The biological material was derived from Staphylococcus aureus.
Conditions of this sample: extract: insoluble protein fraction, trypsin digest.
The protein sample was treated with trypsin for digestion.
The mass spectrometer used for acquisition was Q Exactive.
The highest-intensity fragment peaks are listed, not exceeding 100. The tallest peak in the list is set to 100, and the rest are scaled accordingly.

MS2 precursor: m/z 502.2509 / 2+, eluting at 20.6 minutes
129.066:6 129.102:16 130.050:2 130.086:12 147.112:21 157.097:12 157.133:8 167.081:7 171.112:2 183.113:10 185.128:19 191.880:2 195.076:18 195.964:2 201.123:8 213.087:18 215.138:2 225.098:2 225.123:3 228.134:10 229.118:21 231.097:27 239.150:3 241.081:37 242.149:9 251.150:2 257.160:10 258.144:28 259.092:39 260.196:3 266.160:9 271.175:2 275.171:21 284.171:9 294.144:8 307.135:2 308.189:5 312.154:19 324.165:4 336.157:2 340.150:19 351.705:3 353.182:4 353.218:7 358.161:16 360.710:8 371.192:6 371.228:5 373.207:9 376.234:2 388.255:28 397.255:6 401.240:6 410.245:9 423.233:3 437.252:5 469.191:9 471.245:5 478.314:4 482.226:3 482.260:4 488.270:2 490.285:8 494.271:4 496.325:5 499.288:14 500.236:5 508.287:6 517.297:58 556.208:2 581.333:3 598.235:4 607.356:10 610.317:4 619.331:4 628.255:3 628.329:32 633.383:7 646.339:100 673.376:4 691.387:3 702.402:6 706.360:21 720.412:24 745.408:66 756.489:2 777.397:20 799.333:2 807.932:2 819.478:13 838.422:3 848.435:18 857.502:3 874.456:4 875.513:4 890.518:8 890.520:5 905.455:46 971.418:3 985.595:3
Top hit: EEVEELQK, 0.99
Modified residues: none | Calculated monoisotopic mass: 1002.4870 Da | Precursor error: +0.3 ppm | Share of listed intensity explained: 56% | Bonds covered: 7 of 7 | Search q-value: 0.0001 | Taxon: Staphylococcus aureus
Assignments: y(1)-H2O at 129.102, y(1)-NH3 at 130.086, y(1) at 147.112, int EV-CO at 201.123, int EV at 229.118, a(2) at 231.097, b(2)-H2O at 241.081, int LQ at 242.149, y(2)-H2O at 257.160, y(2)-NH3 at 258.144, b(2) at 259.092, y(2) at 275.171, b(3)-H2O at 340.150, int ELQ-H2O at 353.182, b(3) at 358.161, int ELQ at 371.192, y(3)-NH3 at 371.228, y(6)++ at 373.207, y(3) at 388.255, b(4)-H2O at 469.191, int VEEL at 471.245, y(4)-H2O at 499.288, int EELQ at 500.236, y(4) at 517.297, b(5)-H2O at 598.235, y(5)-H2O at 628.329, y(5) at 646.339, y(6) at 745.408, y(7) at 874.456